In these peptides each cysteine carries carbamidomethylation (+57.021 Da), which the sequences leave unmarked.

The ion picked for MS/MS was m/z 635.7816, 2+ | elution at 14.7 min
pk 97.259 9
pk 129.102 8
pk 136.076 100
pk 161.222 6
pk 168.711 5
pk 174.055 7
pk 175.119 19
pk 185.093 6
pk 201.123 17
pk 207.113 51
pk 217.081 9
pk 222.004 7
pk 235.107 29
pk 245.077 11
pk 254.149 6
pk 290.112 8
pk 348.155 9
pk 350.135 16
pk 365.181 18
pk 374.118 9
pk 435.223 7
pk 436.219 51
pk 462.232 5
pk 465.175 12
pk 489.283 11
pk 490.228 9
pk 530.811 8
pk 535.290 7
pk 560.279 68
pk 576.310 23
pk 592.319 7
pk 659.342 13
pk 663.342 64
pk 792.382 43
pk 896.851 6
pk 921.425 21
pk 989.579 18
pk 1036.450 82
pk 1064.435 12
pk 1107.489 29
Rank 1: YADEESSASGVR - very strong
Molecular formula: C51H79N15O23
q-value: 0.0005
Precursor neutral mass: 1269.549 Da
Matched peaks: 136.076 immonium Y; 175.119 y1; 207.113 a2; 217.081 internal ES; 235.107 b2; 245.077 internal DE; 350.135 b3; 374.118 internal DEE; 489.283 y5; 576.310 y6; 663.342 y7; 792.382 y8; 921.425 y9; 1036.450 y10; 1107.489 y11

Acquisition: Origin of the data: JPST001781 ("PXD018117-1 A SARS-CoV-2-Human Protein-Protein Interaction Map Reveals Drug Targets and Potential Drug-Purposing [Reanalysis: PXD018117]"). Affinity-purification mass spectrometry was used to map physical interactions between 26 SARS-CoV-2 proteins, used as baits, and human host proteins in cultured human cells, to find druggable host factors. Cleaved with trypsin. The peptides were measured on Q Exactive Plus.